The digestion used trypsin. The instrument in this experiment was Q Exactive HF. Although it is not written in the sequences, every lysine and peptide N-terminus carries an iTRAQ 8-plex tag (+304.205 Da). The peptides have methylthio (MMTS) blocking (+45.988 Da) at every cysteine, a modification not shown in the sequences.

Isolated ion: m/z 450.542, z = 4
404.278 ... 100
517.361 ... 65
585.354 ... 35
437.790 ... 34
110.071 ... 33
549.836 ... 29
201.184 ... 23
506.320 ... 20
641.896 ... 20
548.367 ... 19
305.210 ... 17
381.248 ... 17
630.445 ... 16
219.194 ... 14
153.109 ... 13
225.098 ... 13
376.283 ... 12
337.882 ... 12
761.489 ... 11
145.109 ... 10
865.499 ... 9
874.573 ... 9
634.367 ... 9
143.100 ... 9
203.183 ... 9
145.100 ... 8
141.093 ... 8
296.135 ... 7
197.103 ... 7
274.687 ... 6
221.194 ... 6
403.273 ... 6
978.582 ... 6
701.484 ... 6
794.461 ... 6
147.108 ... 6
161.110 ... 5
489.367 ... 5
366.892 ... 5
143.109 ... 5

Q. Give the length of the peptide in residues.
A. 11 amino acid residues.

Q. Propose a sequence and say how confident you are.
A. VILASHLGRPK 99%

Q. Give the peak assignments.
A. b_1 = 404.278 | b_2 = 517.361 | y_8^2 = 585.354 | y_5^2 = 437.790 | imm. H = 110.071 | y_7^2 = 549.836 | y_6^2 = 506.320 | y_9^2 = 641.896 | y_2 = 548.367 | tag ion = 305.210 | y_4^2 = 381.248 | b_3 = 630.445 | int(SH) = 225.098 | a_1 = 376.283 | y_6^3 = 337.882 | y_4 = 761.489 | y_5 = 874.573 | int(ASH) = 296.135 | int(SH-CO) = 197.103 | y_2^2 = 274.687 | b_4 = 701.484 | a_2 = 489.367 | y_7^3 = 366.892

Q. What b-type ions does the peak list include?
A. b1, b2, b3 and b4.